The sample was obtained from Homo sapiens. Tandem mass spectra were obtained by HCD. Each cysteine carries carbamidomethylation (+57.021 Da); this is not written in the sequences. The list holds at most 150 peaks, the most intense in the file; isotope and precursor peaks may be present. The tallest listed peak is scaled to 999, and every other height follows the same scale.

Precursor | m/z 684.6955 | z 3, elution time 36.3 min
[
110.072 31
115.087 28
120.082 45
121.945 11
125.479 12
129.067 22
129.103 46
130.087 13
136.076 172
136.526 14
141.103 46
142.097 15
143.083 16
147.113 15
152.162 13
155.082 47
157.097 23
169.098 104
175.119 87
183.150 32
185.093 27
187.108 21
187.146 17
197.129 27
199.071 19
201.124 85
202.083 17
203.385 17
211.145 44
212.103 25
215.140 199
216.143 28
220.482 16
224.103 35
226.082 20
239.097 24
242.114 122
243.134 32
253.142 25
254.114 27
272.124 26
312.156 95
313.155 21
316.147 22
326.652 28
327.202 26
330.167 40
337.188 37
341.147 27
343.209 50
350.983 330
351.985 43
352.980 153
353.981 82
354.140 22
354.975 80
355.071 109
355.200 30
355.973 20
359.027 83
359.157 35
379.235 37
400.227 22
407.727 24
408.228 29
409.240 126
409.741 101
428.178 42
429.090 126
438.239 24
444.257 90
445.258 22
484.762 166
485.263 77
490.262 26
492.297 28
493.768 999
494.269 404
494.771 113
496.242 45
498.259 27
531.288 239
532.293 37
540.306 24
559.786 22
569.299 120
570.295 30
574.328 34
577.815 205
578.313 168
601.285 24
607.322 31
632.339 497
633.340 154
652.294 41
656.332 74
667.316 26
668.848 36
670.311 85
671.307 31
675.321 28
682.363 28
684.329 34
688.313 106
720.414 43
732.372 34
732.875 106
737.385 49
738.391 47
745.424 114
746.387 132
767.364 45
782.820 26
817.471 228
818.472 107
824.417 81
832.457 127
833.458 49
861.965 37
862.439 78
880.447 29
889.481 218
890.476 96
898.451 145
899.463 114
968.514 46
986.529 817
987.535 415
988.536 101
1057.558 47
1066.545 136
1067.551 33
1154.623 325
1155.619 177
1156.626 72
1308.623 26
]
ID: EISPSSSPLPAPGSLTSTPAR 0.99
Mods: none; Precursor error: +5.4 ppm; Bonds covered: 15 of 20; Species: Homo sapiens; Observed mass: 2051.065 Da; Order not fixed by the main ion series: E1-I2, P4-S6, P8-L9, P19-A20
Ions assigned:
141.103,internal-PA-CO
155.082,internal-PG
157.097,internal-SP-CO
169.098,internal-PA
175.119,y1
183.150,internal-PL-CO
185.093,internal-SP
201.124,internal-IS
211.145,internal-PL
215.140,a2
216.143,a2+i
224.103,internal-PGS-H2O
242.114,internal-PGS
243.134,b2
254.114,internal-SPS-H2O
272.124,internal-SPS
312.156,b3-H2O
330.167,b3
343.209,y3
355.200,internal-PGSL
359.157,internal-SPSS
379.235,internal-PLPA
407.727,y8-H2O(2+)
444.257,y4
445.258,y4+i
484.762,y10-H2O(2+)
485.263,y10-H2O(2+)+i
493.768,y10(2+)
494.269,y10(2+)+i
494.771,y10(2+)+2i
496.242,b5-H2O
531.288,y5
532.293,y5+i
569.299,y12-NH3(2+)
577.815,y12(2+)
578.313,y12(2+)+i
601.285,b6
632.339,y6
633.340,y6+i
670.311,b7-H2O
688.313,b7
745.424,y7
767.364,b8-H2O
832.457,y8
833.458,y8+i
861.965,y18(2+)
880.447,b9-H2O
889.481,y9
898.451,b9
968.514,y10-H2O
986.529,y10
987.535,y10+i
988.536,y10+2i
1057.558,y11
1066.545,b11
1067.551,b11+i
1154.623,y12
1155.619,y12+i
1156.626,y12+2i